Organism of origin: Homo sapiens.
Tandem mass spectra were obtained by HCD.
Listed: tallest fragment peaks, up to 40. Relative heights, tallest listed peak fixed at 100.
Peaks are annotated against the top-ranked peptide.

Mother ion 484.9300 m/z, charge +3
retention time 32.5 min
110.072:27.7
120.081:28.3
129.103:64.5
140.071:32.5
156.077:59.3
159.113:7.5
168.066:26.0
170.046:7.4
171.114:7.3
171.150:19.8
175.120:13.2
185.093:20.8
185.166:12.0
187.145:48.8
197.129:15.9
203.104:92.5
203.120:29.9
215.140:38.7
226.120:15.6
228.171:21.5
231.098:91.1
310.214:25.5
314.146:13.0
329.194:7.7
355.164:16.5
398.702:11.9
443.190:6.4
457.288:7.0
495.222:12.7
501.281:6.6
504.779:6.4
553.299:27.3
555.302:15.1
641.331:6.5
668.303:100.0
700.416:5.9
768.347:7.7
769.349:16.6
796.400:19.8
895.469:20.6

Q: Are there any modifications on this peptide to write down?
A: No modification to report.

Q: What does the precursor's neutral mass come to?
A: With 1.00728 as the proton mass, (m/z − 1.00728) × 3 = 1451.768 Da.

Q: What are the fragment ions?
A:
ion	m/z
immonium H	110.072
y1	156.077
int. IT-CO	187.145
int. IT-H2O	197.129
a2	203.104
int. IT	215.140
int. PQ	226.120
int. VK	228.171
b2	231.098
y3	314.146
int. PQE	355.164
y7++	398.702
y4	443.190
y9++	504.779
y10++	555.302
y6	668.303
y7	796.400
y8	895.469

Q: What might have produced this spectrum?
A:
1) TEITIVKPQESAH (prob. 0.99)

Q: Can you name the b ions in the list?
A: b2.

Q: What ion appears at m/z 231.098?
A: m/z 231.098, ion b2, the first 2 residues (TE), charge 1+.

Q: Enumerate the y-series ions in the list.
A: y1, y3, y4, y6, y7, y8, y9 and y10.